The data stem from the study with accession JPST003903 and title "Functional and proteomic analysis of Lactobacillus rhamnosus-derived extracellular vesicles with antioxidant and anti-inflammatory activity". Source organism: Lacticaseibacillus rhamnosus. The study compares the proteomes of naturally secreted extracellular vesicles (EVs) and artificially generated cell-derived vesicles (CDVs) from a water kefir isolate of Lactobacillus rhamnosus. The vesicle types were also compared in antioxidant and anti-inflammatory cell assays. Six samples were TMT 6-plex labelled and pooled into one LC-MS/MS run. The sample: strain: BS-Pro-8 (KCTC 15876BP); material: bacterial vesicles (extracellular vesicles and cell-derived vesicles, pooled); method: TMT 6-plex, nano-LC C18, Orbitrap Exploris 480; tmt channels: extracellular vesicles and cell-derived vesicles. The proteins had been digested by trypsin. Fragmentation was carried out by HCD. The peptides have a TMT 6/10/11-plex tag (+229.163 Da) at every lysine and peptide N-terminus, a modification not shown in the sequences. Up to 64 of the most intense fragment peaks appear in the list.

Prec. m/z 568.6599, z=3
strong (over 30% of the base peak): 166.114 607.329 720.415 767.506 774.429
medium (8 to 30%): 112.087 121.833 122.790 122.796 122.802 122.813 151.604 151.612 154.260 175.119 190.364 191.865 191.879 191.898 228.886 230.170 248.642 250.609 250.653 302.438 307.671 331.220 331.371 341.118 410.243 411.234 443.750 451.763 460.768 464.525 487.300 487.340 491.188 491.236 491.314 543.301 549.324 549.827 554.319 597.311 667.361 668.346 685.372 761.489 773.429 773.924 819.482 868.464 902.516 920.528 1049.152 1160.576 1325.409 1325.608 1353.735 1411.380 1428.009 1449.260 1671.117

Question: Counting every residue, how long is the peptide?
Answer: Residues: 13.

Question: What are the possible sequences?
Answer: YVDIVTVAAPDRR, 99%

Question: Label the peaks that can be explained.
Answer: y1 (175.12); y2 (331.22); y2++ (166.11); y4 (543.30); y5++ (307.67); y6 (685.37); y10++ (549.32); b3 (607.33); b4 (720.42); b5 (819.48); b6 (920.53); y5-NH3 (597.31); y6-H2O (667.36); y6-NH3 (668.35); y8-NH3 (868.46); b6-H2O (902.52); Imm-R-NH3 (112.09); cleaved tag (230.17); y10++ isotope (549.83)

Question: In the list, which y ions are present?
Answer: y1, y2, y4, y5, y6 and y10.

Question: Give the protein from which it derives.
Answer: DUF2263 domain-containing protein (BWR10_10635, A0AAC9LXP1), residues 142 to 154 (not unique: other genes encoding it, 2).